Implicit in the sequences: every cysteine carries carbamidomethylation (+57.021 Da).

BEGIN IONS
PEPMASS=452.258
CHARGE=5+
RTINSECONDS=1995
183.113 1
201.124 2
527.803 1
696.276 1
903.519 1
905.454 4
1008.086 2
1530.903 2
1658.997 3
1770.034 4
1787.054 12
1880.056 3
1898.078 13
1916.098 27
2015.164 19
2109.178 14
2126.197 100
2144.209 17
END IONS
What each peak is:
  1530.903 y11
  1658.997 y12 +K
  1787.054 y13 +Q
  1916.098 y14 +E
  2015.164 y15 +V
  1008.086 y15++
  2144.209 y16 +E
  1770.034 y13-NH3
  1898.078 y14-H2O
  2126.197 y16-H2O
Sequence: [+42.0106]-AEVEQKKKRTFRKFTYR 90%
Matched intensity: 88%
Protein: Small ribosomal subunit protein uS19 (RPS15, P62841)
Location: 2-18
Taxon: Homo sapiens
Residues the ladder does not order: K7-R17

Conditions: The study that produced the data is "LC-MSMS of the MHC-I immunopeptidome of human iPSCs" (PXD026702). Species of origin: Homo sapiens. The study profiles MHC class I-presented peptides of human induced pluripotent stem cells to find pluripotency-associated peptides that could serve as shared tumor-specific antigens. Three iPSC lines were analysed either untreated or after interferon gamma treatment to raise MHC-I levels, each in two technical injections. Conditions of this sample: strain: Fibro-iPSC; material: cells; treatment: untreated; extract: MHC class I immunoprecipitation (W6/32). Undigested sample; no protease applied. The measurements were made on Q Exactive HF.